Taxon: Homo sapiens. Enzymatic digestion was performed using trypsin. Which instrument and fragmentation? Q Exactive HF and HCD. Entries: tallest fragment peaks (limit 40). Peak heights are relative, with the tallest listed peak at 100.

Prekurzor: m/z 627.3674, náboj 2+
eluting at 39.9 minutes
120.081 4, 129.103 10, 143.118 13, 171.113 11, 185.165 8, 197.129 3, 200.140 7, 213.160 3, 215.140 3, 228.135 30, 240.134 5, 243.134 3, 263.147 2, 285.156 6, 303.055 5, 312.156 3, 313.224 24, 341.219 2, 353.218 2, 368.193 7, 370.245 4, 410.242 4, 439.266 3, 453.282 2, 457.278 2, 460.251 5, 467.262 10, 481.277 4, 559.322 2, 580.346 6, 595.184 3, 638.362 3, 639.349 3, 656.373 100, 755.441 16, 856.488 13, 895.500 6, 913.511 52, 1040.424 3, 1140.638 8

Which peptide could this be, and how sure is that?
IGGIGTVPVGRVE
Assignment confidence: 0.99

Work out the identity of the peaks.
143.118 a2 | 171.113 b2 | 197.129 internal VP | 200.140 a3 | 228.135 b3 | 285.156 internal GGIG | 313.224 a4 | 341.219 b4 | 353.218 internal VPVG | 460.251 y4 | 481.277 b6-H2O | 559.322 y5 | 580.346 b7-H2O | 638.362 y6-H2O | 639.349 y6-NH3 | 656.373 y6 | 755.441 y7 | 856.488 y8 | 895.500 y9-H2O | 913.511 y9 | 1140.638 y12

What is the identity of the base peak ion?
That's y6 at m/z 656.373, in other words the last 6 residues (PVGRVE), charge 1+.

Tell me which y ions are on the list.
y4, y5, y6, y7, y8, y9 and y12.